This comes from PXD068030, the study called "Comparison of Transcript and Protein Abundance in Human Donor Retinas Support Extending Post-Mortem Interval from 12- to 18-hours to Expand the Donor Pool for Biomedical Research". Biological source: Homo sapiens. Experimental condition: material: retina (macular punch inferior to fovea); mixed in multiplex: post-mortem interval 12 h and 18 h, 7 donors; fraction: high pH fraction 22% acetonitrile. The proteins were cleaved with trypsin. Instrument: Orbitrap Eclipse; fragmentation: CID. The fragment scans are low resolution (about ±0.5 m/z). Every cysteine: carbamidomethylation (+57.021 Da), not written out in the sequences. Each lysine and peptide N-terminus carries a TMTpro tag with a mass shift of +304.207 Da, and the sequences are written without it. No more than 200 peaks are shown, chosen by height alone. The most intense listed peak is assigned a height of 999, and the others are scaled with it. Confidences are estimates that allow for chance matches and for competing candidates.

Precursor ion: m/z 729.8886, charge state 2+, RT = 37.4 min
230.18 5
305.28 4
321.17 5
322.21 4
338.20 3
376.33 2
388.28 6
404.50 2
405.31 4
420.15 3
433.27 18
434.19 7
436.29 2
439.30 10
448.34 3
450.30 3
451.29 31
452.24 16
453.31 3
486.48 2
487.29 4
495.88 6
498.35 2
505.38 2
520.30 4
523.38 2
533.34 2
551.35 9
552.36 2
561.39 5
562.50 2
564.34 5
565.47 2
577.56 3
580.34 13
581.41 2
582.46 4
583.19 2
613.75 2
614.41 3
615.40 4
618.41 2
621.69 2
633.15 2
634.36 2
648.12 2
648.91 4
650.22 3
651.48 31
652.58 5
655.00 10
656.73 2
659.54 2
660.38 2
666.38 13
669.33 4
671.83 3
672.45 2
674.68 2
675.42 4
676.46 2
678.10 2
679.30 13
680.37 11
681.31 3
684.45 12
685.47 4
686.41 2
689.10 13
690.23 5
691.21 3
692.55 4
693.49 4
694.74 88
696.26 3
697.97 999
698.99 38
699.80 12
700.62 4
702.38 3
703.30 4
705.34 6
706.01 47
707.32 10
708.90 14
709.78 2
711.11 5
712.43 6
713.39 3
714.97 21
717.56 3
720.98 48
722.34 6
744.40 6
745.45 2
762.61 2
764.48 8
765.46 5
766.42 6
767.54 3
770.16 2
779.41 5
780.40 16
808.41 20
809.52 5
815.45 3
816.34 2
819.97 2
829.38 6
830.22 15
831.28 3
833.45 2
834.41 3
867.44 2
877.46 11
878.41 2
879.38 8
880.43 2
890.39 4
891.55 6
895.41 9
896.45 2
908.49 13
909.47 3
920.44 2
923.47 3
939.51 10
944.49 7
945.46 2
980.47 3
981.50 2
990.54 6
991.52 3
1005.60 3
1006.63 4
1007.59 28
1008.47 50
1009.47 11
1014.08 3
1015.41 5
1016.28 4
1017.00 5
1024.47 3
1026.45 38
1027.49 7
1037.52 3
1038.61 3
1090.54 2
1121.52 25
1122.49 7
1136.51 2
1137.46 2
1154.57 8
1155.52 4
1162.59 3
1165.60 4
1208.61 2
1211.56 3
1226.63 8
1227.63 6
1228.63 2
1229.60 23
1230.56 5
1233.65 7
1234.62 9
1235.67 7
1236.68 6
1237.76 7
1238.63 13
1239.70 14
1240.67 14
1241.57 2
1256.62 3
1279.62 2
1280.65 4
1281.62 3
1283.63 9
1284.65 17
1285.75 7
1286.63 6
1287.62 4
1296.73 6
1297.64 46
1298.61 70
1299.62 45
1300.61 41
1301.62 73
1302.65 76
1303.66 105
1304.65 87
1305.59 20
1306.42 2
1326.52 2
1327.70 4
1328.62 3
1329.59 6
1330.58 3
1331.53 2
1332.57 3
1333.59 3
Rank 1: QSCQSLIYR
Chance of being right: 80%
Observed mass: 1457.763 Da
Assignments:
451.29 y3
651.48 y5
652.58 y5 13C
720.98 parent-H2O++
808.41 b4
809.52 b4 13C
1026.45 y8
1027.49 y8 13C
1121.52 b7
1122.49 b7 13C